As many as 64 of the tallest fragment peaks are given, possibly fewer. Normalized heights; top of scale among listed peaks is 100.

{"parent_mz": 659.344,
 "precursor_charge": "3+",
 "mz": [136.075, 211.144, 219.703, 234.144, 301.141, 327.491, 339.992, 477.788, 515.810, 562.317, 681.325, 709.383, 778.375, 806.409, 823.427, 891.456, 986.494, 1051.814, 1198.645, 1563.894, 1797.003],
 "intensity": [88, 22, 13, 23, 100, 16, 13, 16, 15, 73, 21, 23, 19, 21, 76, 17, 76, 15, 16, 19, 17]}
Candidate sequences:
* FSLFDAPLVYNFSQISK: almost certain
Modified residues: none; Monoisotopic mass: 1975.0091 Da; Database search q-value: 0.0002; Measured neutral mass: 1975.010 Da; Stretches of unproven order: F1-A6, S13-I15, S16-K17
Explained peaks:
mz,ion
136.075,Y immonium
211.144,internal PL
234.144,y2
562.317,y5
681.325,b6
709.383,y6
778.375,b7
806.409,y7-NH3
823.427,y7
891.456,b8
986.494,y8
1198.645,y10

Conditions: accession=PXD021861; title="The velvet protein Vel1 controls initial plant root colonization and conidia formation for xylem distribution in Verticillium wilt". Sample from Verticillium dahliae JR2. Experimental condition: strain: JR2; material: mycelium; medium: potato dextrose medium; time: 72 h growth; extract: GFP-Trap affinity pull-down. Digestion of the proteins employed trypsin. Instrument for these spectra: Q Exactive HF. Fragment peaks have been charge-reduced to 1+ wherever their charge could be determined.